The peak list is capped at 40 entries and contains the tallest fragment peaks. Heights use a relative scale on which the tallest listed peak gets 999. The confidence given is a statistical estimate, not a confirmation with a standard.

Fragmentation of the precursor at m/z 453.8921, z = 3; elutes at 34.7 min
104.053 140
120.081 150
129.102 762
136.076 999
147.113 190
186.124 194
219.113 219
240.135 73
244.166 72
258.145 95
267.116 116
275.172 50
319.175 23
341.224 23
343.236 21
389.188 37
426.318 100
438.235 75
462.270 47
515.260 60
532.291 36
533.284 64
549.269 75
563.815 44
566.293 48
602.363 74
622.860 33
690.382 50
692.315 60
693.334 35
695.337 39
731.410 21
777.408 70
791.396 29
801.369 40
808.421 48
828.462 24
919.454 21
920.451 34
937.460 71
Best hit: YMKELEQYQK
ID confidence: 99%
Competing matches: none in contention
Formula: C61H94N14O19S
Matched intensity: 66%
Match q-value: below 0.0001
Source protein: High mobility group protein 20A (Hmg20a, Q9DC33)
Protein positions: 162-171
Organism: Mus musculus
Neutral mass: 1358.654 Da
Assignments:
104.053 140 immonium M
120.081 150 unassigned
129.102 762 y1-H2O
136.076 999 immonium Y
147.113 190 y1
186.124 194 unassigned
219.113 219 unassigned
240.135 73 unassigned
244.166 72 unassigned
258.145 95 y2-NH3
267.116 116 a2
275.172 50 y2
319.175 23 unassigned
341.224 23 unassigned
343.236 21 unassigned
389.188 37 internal-MKE
426.318 100 unassigned
438.235 75 y3
462.270 47 unassigned
515.260 60 unassigned
532.291 36 unassigned
533.284 64 y8++
549.269 75 y4-NH3
563.815 44 unassigned
566.293 48 y4
602.363 74 unassigned
622.860 33 unassigned
690.382 50 unassigned
692.315 60 unassigned
693.334 35 unassigned
695.337 39 y5
731.410 21 unassigned
777.408 70 unassigned
791.396 29 y6-NH3
801.369 40 unassigned
808.421 48 y6
828.462 24 unassigned
919.454 21 y7-H2O
920.451 34 unassigned
937.460 71 y7

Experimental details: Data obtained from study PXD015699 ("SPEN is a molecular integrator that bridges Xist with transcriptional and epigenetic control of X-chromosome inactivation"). Sample source (organism): Mus musculus. Conditions of this sample: material: nuclear extract; extract: GFP-trap immunoprecipitate. Protease used: trypsin. Spectra from Q Exactive HF-X, fragmentation method HCD.